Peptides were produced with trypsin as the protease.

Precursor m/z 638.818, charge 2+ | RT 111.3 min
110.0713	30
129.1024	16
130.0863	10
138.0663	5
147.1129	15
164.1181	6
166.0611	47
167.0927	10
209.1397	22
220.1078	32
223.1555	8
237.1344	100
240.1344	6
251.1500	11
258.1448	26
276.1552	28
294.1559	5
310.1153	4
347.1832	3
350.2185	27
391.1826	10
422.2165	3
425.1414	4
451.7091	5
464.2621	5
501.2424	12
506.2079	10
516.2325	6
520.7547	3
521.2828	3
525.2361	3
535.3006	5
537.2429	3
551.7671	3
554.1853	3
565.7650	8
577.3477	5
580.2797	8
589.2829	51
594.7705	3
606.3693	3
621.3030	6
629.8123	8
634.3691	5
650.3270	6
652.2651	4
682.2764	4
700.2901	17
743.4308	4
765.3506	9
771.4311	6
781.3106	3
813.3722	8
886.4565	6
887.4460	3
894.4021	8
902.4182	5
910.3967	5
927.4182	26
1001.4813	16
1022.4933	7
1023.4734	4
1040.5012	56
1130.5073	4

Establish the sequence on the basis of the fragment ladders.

Neutral precursor mass: 1275.621 Da, from m/z 638.818 at charge 2+.

Start at 19.018 (water plus a proton) and follow the y series from the C-terminus:
y1 147.1129: +128.0951 = K
y2 276.1552: +129.0423 = E
y3 391.1826: +115.0274 = D
y4 506.2079: +115.0253 = D
y5 700.2901: +194.0822 = H(+57.02)
y6 813.3722: +113.0821 = L/I
y7 927.4182: +114.0460 = N
y8 1040.5012: +113.0830 = L/I
Whole peptide (MH+) minus the last y ion: 236.13 = a gap that fits H + V (order open)

The b series is read from the N-terminus and starts from a proton (1.007):
b2 237.1344: +236.1271 = a gap that fits H + V (order open)
b3 350.2185: +113.0841 = L/I
b4 464.2621: +114.0436 = N
b5 577.3477: +113.0856 = L/I
b6 771.4311: +194.0834 = H(+57.02)
b7 886.4565: +115.0254 = D
b8 1001.4813: +115.0248 = D
Step from the final b ion to the whole peptide (MH+ - H2O): 257.14 = a gap that fits E + K, or R + T (order open)

These steps get as far as {236.1271}LNLH(cam)DDEK, leaving the gaps open. Leu and Ile weigh the same, so both are written L.

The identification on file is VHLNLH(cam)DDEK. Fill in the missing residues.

VH weighs 236.127, for the gap of 236.1271.
Whole peptide: calculated 1275.621 Da, measured 1275.621.

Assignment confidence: very likely, 90%
Peak annotations:
110.07  imm(H)
129.10  y1-H2O
130.09  y1-NH3
147.11  y1
209.14  a2
223.16  int(HL-CO)
237.13  b2
251.15  int(HL)
258.14  y2-H2O
276.16  y2
310.12  int(H(cam)D)
350.22  b3
391.18  y3
422.22  int(NLH(cam))
425.14  int(H(cam)DD)
464.26  b4
501.24  b8²⁺
506.21  y4
520.75  y8²⁺
535.30  int(LNLH(cam))
537.24  int(NLH(cam)D)
554.19  int(H(cam)DDE)
565.77  b9²⁺
577.35  b5
580.28  y9-H2O²⁺
589.28  y9²⁺
629.81  parent-H2O²⁺
682.28  y5-H2O
700.29  y5
743.43  a6
771.43  b6
813.37  y6
886.46  b7
910.40  y7-NH3
927.42  y7
1001.48  b8
1022.49  y8-H2O
1023.47  y8-NH3
1040.50  y8